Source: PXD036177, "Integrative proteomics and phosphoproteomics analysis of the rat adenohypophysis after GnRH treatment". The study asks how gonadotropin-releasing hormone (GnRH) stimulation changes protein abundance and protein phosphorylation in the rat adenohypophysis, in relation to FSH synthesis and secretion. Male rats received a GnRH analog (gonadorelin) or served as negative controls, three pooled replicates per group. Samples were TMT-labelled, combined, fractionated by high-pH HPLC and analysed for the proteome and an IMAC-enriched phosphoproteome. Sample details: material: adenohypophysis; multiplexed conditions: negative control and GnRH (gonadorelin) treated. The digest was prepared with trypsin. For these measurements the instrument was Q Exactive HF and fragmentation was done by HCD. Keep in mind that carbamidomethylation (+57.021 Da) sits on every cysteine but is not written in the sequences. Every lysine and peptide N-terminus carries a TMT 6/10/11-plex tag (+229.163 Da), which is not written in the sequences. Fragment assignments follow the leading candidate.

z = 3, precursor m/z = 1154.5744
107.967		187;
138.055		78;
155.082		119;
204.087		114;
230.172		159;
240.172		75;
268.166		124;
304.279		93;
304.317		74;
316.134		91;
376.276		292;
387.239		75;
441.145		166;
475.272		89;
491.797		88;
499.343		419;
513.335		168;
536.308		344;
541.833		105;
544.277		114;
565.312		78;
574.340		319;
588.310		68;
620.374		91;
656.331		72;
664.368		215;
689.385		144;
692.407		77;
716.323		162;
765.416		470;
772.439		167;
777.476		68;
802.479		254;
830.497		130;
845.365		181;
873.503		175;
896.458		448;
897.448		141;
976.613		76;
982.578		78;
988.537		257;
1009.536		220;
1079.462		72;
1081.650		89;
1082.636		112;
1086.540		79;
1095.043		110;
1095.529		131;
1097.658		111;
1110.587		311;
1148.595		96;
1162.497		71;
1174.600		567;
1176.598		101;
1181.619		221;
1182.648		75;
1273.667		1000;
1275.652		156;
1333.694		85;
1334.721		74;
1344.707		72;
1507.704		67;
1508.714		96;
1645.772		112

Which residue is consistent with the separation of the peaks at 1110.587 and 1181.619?
The distance between the peaks is 71.032, which fits the residue mass of alanine (A), 71.037.

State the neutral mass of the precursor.
Using (m/z − 1.00728) × 3, the mass is 3460.701 Da.

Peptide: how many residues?
Peptide length = 27 residues.

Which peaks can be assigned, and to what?
m/z 376.276: y1
m/z 536.308: y2
m/z 664.368: y3
m/z 765.416: y4
m/z 896.458: y5
m/z 1009.536: y6
m/z 1110.587: y7
m/z 1181.619: y8
m/z 1344.707: y9
m/z 1645.772: y12
m/z 1095.043: y17++
m/z 689.385: b4
m/z 802.479: b5
m/z 873.503: b6
m/z 988.537: b7
m/z 1174.600: b9
m/z 1273.667: b10
m/z 155.082: internal-PG
m/z 268.166: internal-PGL
m/z 544.277: internal-PGLFE
m/z 230.172: intact tag

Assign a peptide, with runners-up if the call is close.
MNTLLAN[Deamidated]GEVPGLFEGDEYATLMTQCK (confident)

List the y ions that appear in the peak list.
y1, y2, y3, y4, y5, y6, y7, y8, y9, y12 and y17.

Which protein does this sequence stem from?
Cytoplasmic dynein 1 heavy chain 1 (Dync1h1, P38650), residues 3006 to 3032 (not unique: other genes encoding it, 1).

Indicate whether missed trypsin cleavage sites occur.
No missed sites.